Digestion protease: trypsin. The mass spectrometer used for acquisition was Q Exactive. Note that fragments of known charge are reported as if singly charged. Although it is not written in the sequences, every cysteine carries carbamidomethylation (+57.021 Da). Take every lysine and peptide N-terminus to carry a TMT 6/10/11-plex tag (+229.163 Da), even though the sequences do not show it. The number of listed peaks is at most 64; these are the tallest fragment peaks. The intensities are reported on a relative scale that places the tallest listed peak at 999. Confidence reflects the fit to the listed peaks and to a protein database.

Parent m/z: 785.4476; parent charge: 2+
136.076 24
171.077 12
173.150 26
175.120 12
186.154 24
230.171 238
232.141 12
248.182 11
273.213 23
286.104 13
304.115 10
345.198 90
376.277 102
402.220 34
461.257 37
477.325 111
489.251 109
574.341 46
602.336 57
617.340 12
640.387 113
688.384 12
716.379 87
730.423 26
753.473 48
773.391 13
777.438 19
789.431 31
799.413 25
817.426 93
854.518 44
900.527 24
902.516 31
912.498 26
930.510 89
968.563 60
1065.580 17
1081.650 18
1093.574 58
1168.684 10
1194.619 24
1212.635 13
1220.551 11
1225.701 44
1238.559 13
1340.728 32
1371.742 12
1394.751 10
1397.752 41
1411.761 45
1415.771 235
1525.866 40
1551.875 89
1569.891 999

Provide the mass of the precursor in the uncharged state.
1568.881 Da [(m/z − 1.00728) × 2].

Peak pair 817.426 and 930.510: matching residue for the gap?
Here the gap is 113.084, a match for leucine or isoleucine (L/I) with its residue mass of 113.084.

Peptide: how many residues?
Peptide length = 10 residues.

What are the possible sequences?
1. DGSINTLYTK 99%

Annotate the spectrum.
376.277 (y(1)) | 477.325 (y(2)) | 640.387 (y(3)) | 753.473 (y(4)) | 854.518 (y(5)) | 968.563 (y(6)) | 1081.650 (y(7)) | 1168.684 (y(8)) | 1225.701 (y(9)) | 345.198 (b(1)) | 402.220 (b(2)) | 489.251 (b(3)) | 602.336 (b(4)) | 716.379 (b(5)) | 817.426 (b(6)) | 930.510 (b(7)) | 1093.574 (b(8)) | 1194.619 (b(9)) | 799.413 (b(6)-H2O) | 912.498 (b(7)-H2O) | 461.257 (a(3)) | 574.341 (a(4)) | 688.384 (a(5)) | 789.431 (a(6)) | 902.516 (a(7)) | 1065.580 (a(8)) | 1569.891 (p) | 136.076 (immonium Y) | 230.171 (cleaved tag)

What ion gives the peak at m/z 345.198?
m/z 345.198 corresponds to b(1), i.e. the first residue (D), charge 1+.

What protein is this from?
ABC-type transporter, periplasmic component: PAAT family (H16_A0472, Q0KEE9), residues 256 to 265.